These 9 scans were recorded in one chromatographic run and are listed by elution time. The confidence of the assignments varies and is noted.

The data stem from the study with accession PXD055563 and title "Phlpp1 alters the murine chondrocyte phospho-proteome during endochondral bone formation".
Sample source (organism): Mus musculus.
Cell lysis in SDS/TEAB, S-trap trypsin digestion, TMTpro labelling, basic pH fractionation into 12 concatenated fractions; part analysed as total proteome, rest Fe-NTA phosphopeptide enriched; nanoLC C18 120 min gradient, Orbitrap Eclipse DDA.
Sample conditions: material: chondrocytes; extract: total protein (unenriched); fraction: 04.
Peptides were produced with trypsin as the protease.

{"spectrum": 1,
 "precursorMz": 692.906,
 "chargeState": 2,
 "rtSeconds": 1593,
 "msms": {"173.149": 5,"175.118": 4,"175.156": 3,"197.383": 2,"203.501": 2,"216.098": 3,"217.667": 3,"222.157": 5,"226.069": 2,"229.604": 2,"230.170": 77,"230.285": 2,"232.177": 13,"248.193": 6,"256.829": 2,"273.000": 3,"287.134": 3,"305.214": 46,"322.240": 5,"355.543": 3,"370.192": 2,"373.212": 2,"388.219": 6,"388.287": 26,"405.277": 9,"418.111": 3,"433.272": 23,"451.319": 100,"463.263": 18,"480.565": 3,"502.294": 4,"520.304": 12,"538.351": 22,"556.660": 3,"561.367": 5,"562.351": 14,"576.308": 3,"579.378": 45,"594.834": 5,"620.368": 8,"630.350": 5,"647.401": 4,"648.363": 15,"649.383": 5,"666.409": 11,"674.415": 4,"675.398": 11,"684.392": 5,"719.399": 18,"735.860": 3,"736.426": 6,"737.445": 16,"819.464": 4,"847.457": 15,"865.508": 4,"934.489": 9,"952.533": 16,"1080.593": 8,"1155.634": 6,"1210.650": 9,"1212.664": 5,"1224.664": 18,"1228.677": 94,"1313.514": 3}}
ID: [+304.2071]-QSQAQSK[+304.2071]
Assignment confidence: very strong, 99%
Modified residues: a TMTpro tag on the N-terminus and a TMTpro tag on K7 | Molecular formula: C46[13C]14H103N13[15N]4O19 | Intensity explained: 44%
Fragment matches: internal-SQA = 287.134, tag ion = 305.214, a_1 = 405.277, b_1 = 433.272, y_1 = 451.319, b_2-H2O = 502.294, b_2 = 520.304, y_2 = 538.351, a_3 = 620.368, b_3-H2O = 630.350, b_3 = 648.363, y_3-NH3 = 649.383, y_3 = 666.409, prec-NH3(2+) = 684.392, b_4 = 719.399, y_4 = 737.445, a_5 = 819.464, b_5 = 847.457, y_5 = 865.508, b_6 = 934.489, y_6 = 952.533

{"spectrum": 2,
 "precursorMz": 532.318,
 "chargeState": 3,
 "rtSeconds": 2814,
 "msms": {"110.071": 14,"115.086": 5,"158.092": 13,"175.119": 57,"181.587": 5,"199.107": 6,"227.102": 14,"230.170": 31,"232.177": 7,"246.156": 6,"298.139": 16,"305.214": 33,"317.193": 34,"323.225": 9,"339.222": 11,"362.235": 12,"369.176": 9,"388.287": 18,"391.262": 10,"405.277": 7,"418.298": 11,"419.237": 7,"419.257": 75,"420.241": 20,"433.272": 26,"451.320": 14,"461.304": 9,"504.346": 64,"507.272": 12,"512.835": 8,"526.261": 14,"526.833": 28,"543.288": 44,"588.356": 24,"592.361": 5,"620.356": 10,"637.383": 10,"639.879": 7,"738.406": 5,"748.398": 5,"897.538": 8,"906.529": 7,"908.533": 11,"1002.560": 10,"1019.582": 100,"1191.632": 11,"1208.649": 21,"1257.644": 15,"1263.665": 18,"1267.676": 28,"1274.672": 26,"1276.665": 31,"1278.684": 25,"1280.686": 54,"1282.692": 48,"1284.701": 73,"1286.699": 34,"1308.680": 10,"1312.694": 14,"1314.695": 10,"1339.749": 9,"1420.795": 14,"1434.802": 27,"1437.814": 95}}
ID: [+304.2071]-N[+0.9840]SLK[+304.2071]PEAAR
Assignment confidence: very strong, 99%
Modified residues: a TMTpro tag on the N-terminus, deamidation on N1 and a TMTpro tag on K4 | Molecular formula: C57[13C]14H121N15[15N]4O21 | Intensity explained: 22%
Fragment matches: y_1-NH3 = 158.092, y_1 = 175.119, y_2 = 246.156, tag ion = 305.214, y_3 = 317.193, b_1 = 420.241, b_2 = 507.272, y_5-NH3 = 526.261, b_4(2+) = 526.833, y_5 = 543.288, y_8(2+) = 588.356, a_3 = 592.361, b_3 = 620.356, b_6(2+) = 639.879

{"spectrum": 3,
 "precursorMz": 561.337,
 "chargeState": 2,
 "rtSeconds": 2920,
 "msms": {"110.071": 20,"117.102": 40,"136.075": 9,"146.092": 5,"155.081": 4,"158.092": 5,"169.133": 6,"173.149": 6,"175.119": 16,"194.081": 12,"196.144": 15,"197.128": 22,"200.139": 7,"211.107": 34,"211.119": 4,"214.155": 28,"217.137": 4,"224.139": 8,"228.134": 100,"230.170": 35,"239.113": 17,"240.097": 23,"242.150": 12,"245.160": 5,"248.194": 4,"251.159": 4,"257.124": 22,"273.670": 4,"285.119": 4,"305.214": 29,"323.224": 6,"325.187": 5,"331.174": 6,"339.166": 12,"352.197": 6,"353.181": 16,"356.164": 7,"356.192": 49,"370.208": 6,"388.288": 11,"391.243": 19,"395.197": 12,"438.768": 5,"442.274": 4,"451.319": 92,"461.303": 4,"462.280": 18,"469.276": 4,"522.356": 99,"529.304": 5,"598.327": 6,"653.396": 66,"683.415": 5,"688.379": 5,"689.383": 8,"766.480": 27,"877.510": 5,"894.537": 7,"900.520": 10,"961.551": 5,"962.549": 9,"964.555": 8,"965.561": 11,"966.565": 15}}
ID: VQQLMAK[+304.2071]
Assignment confidence: very strong, 98%
Modified residues: a TMTpro tag on K7 | Molecular formula: C43[13C]7H89N11[15N]2O13S | Intensity explained: 56%
Fragment matches: a_2 = 200.139, b_2-NH3 = 211.107, internal-QL-CO = 214.155, b_2 = 228.134, internal-QL = 242.150, internal-QQ = 257.124, tag ion = 305.214, b_3-NH3 = 339.166, b_3 = 356.192, internal-QQL = 370.208, y_1 = 451.319, b_4 = 469.276, y_2 = 522.356, y_3 = 653.396, y_4 = 766.480, y_5-NH3 = 877.510, y_5 = 894.537

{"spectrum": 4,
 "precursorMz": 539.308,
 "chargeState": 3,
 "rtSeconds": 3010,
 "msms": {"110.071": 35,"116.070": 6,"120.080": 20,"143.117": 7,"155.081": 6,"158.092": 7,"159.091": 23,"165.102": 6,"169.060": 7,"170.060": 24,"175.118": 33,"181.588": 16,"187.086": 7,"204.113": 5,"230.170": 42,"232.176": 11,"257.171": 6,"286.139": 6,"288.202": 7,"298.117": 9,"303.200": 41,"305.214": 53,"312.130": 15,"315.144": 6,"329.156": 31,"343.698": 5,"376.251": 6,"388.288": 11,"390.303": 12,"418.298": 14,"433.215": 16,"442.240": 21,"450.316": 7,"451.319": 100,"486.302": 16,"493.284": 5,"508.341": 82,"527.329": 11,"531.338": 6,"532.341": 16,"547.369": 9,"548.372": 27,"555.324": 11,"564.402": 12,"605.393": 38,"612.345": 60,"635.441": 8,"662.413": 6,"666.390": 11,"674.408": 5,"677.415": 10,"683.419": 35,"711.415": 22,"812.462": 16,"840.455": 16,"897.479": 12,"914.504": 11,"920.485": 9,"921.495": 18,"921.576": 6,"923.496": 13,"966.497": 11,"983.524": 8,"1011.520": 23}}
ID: RGDIIGVEGNPGK[+304.2071]
Assignment confidence: very strong, 99%
Modified residues: a TMTpro tag on K13 | Molecular formula: C63[13C]7H119N19[15N]2O22 | Intensity explained: 53%
Fragment matches: internal-PG = 155.081, internal-GDI = 286.139, y_3(2+) = 303.200, tag ion = 305.214, b_3-NH3 = 312.130, b_3 = 329.156, b_4 = 442.240, y_1 = 451.319, y_2 = 508.341, a_5 = 527.329, b_5 = 555.324, y_3 = 605.393, b_6 = 612.345, a_7 = 683.419, b_7 = 711.415, a_8 = 812.462, b_8 = 840.455, b_9 = 897.479, a_10 = 983.524, b_10 = 1011.520

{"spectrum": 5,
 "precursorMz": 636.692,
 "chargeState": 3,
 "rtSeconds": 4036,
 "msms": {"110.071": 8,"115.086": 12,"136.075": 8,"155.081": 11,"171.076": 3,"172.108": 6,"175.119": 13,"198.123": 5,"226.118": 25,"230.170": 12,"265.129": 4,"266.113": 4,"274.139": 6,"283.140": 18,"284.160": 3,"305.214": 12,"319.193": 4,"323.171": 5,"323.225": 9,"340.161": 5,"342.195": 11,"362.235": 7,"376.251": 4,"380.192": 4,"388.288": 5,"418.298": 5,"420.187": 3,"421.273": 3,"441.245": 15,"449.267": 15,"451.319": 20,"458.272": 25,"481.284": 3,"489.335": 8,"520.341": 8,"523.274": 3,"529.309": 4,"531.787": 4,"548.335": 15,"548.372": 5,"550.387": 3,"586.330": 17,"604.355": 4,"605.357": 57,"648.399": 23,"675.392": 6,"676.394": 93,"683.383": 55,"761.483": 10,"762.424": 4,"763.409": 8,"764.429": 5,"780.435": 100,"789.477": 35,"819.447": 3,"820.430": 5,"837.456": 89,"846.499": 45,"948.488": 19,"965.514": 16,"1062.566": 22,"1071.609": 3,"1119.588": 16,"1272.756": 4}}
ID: [+304.2071]-GSVGALGPQGPPGAP[+15.9949]GIR
Assignment confidence: moderate, 70%
Fragment matches: internal-GP = 155.081, internal-P[+15.9949]G = 171.076, y_1 = 175.119, internal-PQ-CO = 198.123, internal-PQ = 226.118, internal-GPQ = 283.140, internal-P[+15.9949]GI = 284.160, tag ion = 305.214, internal-PPGA = 323.171, internal-GPQG = 340.161, y_7(2+) = 342.195, b_1 = 362.235, internal-PQGP = 380.192, a_2 = 421.273, y_4-NH3 = 441.245, b_2 = 449.267, y_4 = 458.272, a_3 = 520.341, y_11-NH3(2+) = 523.274, y_5 = 529.309, y_11(2+) = 531.787, b_3 = 548.335, y_6 = 586.330, b_4 = 605.357, a_5 = 648.399, b_5 = 676.394, y_7 = 683.383, a_6 = 761.483, y_8-NH3 = 763.409, y_8 = 780.435, b_6 = 789.477, y_9-NH3 = 820.430, y_9 = 837.456, b_7 = 846.499, y_10-NH3 = 948.488, y_10 = 965.514, y_11 = 1062.566, b_9 = 1071.609, y_12 = 1119.588

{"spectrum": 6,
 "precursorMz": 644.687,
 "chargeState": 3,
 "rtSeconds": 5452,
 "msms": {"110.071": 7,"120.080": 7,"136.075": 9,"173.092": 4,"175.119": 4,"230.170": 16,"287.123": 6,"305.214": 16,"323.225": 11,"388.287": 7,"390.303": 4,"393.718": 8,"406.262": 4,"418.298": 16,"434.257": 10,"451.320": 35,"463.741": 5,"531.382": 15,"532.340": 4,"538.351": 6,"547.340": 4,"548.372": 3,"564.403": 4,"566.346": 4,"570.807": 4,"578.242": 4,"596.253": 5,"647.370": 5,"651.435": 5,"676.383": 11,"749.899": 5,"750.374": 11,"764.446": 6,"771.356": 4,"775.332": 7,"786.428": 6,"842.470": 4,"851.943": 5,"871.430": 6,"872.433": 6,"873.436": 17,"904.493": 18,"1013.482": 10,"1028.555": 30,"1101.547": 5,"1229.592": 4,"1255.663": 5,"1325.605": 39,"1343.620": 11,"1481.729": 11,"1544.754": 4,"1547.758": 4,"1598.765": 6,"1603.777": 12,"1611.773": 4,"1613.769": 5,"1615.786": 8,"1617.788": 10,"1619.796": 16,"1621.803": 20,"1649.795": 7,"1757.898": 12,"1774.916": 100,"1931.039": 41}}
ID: [+304.2071]-EIEIDIEPTDK[+304.2071] and a sodium ion in place of a proton (+21.982 Da), position not fixed by the fragments
Assignment confidence: strong, 90%
Fragment matches: tag ion = 305.214, a_1 = 406.262, b_1 = 434.257, y_1 = 451.320, b_2 = 547.340, y_2 = 566.346, b_3 = 676.383, y_10(2+) = 749.899, y_4 = 764.446, b_5 = 904.493, y_6 = 1028.555, b_10 = 1481.729

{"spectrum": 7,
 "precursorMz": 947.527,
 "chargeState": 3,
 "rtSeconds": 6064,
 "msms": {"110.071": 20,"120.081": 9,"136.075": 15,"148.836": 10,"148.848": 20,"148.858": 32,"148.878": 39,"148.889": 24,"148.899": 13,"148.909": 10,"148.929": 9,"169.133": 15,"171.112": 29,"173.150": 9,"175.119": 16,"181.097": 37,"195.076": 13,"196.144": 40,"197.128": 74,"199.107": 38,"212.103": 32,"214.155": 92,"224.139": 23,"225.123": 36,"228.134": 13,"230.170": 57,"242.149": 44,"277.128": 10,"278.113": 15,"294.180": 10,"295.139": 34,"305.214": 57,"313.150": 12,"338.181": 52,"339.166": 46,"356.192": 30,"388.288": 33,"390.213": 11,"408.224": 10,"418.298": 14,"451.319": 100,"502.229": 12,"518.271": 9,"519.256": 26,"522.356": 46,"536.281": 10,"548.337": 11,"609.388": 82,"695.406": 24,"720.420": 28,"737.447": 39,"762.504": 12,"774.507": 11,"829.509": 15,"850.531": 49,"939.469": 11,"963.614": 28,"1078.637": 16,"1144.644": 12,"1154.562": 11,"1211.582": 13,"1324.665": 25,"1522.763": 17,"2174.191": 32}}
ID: QINPTLGSQEDFK[+304.2071]DLLQSAK[+304.2071]
Assignment confidence: very strong, 99%
Modified residues: a TMTpro tag on K13 and a TMTpro tag on K20 | Molecular formula: C113[13C]14H208N28[15N]4O40 | Intensity explained: 62%
Fragment matches: imm. F = 120.081, internal-LG = 171.112, internal-PT-H2O = 181.097, internal-PT = 199.107, internal-NP = 212.103, a_2 = 214.155, b_2-H2O = 224.139, b_2-NH3 = 225.123, internal-IN = 228.134, b_2 = 242.149, internal-NPT-H2O = 295.139, tag ion = 305.214, internal-NPT = 313.150, b_3-H2O = 338.181, b_3-NH3 = 339.166, b_3 = 356.192, y_1 = 451.319, y_2 = 522.356, b_5-H2O = 536.281, internal-K[+304.2071]D = 548.337, y_3 = 609.388, internal-DFK[+304.2071] = 695.406, y_4-NH3 = 720.420, y_4 = 737.447, internal-K[+304.2071]DLL = 774.507, y_9(2+) = 829.509, y_5 = 850.531, y_6 = 963.614, y_7 = 1078.637, y_14 = 2174.191

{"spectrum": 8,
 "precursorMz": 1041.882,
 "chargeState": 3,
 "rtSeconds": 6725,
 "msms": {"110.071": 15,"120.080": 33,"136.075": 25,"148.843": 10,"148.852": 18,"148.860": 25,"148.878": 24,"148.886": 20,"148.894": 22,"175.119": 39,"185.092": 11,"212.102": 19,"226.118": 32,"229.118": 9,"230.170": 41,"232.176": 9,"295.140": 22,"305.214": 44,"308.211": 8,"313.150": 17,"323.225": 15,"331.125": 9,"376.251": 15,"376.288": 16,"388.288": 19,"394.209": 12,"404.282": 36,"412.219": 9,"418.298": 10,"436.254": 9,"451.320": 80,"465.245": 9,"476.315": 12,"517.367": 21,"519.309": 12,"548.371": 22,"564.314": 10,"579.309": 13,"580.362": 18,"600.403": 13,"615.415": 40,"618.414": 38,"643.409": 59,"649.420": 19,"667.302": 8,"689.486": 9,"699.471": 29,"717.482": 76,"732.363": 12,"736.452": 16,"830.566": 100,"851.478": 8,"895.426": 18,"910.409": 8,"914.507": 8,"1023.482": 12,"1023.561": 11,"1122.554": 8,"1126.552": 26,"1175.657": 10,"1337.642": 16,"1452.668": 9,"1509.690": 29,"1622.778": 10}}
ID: [+304.2071]-VLTVIPQSVEEIGDTNVQYSNLQDR at M+2
Assignment confidence: strong, 95%
Modified residues: a TMTpro tag on the N-terminus | Molecular formula: C129[13C]7H222N34[15N]2O47 | Intensity explained: 45%
Fragment matches: imm. Y = 136.075, y_1 = 175.119, internal-PQS-H2O = 295.140, tag ion = 305.214, internal-PQS = 313.150, internal-DTN = 331.125, a_1 = 376.288, b_1 = 404.282, internal-PQSV = 412.219, b_2 = 517.367, b_3-H2O = 600.403, b_3 = 618.414, a_4 = 689.486, b_4-H2O = 699.471, b_4 = 717.482, y_6 = 732.363, b_5 = 830.566, y_7 = 895.426, y_8 = 1023.482, y_9 = 1122.554, y_11 = 1337.642, y_12 = 1452.668, y_13 = 1509.690, y_14 = 1622.778

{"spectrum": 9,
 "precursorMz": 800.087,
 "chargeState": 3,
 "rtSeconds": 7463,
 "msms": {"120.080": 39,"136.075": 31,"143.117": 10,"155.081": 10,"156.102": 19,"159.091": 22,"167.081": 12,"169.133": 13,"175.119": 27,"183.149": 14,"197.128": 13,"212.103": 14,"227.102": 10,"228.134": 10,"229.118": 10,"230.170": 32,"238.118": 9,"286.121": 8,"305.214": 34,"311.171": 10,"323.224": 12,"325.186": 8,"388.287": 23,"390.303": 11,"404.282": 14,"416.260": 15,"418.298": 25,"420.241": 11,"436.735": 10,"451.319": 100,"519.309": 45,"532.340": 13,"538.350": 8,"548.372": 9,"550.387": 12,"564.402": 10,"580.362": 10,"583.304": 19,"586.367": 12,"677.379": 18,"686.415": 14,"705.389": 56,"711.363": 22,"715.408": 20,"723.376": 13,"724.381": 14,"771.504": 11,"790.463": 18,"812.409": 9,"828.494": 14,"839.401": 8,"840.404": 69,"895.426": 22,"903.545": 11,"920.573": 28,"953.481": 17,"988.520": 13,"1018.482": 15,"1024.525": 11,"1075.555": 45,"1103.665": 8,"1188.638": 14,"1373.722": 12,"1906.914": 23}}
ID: [+304.2071]-DYQEIAGQLSC[+57.0215]LEAVLQR at M+1
Assignment confidence: very strong, 99%
Modified residues: a TMTpro tag on the N-terminus and carbamidomethylation on C11 | Molecular formula: C97[13C]7H170N26[15N]2O34S | Intensity explained: 33%
Fragment matches: imm. Y = 136.075, y_1 = 175.119, tag ion = 305.214, y_3 = 416.260, b_1 = 420.241, b_2 = 583.304, y_5 = 586.367, b_3 = 711.363, y_6 = 715.408, a_4 = 812.409, y_7 = 828.494, b_4 = 840.404, b_5 = 953.481, y_8 = 988.520, b_6 = 1024.525, y_9 = 1075.555, y_10 = 1188.638, y_12 = 1373.722